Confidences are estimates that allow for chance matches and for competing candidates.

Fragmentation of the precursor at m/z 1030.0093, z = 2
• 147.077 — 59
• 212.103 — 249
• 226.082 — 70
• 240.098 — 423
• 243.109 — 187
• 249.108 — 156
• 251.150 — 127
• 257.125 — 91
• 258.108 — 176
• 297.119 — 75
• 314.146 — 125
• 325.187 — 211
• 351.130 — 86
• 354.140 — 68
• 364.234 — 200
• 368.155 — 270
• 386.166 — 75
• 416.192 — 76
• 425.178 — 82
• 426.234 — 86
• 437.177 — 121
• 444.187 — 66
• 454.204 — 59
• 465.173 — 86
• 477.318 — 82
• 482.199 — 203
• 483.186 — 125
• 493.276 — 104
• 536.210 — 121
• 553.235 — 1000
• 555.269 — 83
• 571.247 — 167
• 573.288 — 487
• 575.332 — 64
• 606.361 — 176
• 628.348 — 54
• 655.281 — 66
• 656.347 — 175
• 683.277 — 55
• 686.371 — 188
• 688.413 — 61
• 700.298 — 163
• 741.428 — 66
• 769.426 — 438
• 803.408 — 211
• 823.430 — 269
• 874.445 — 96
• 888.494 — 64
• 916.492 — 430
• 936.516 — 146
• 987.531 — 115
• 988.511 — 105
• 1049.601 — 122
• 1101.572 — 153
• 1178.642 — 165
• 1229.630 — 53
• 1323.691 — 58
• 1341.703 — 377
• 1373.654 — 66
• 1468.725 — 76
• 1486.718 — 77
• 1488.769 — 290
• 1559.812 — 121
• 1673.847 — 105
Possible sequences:
#1 EQQNAFYEILHLPNLTE | 99%
Formula: C93H139N23O30; Matched intensity: 66%; From protein: Immunoglobulin G-binding protein A (spa, P38507); Precursor neutral mass: 2058.004 Da; Termini: one end was not made by the enzyme; Order taken from the database: E1-Q2, P13-L15, T16-E17
Peaks accounted for:
ion	m/z
internal-PN	212.103
b2-H2O+	240.098
internal-QN	243.109
y2+	249.108
internal-LH	251.150
internal-QQ	257.125
b2+	258.108
internal-QNA	314.146
internal-LPN	325.187
internal-ILH	364.234
b3-H2O+	368.155
b3+	386.166
internal-PNLT	426.234
internal-ILHL	477.318
b4-H2O+	482.199
b4-NH3+	483.186
internal-EILH	493.276
b5-H2O+	553.235
b5+	571.247
y5+	573.288
y6+	686.371
b6-H2O+	700.298
y7+	823.430
y8+	936.516
y9+	1049.601
y10+	1178.642
y11-H2O+	1323.691
y11+	1341.703
b11+	1373.654
b12-H2O+	1468.725
b12+	1486.718
y12+	1488.769
y13+	1559.812
y14+	1673.847

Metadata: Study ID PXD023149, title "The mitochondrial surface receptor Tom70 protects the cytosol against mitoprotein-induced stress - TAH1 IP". The biological material was derived from Saccharomyces cerevisiae. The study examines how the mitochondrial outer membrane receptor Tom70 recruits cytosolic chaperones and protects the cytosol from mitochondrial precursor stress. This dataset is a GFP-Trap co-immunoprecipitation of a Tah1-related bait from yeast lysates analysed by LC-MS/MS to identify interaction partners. Sample details: material: cell lysate; extract: GFP-Trap immunoprecipitate. The enzyme used for digestion was trypsin. For these measurements the instrument was Q Exactive HF. Fragments with a clear isotope pattern were recalculated as singly charged ions.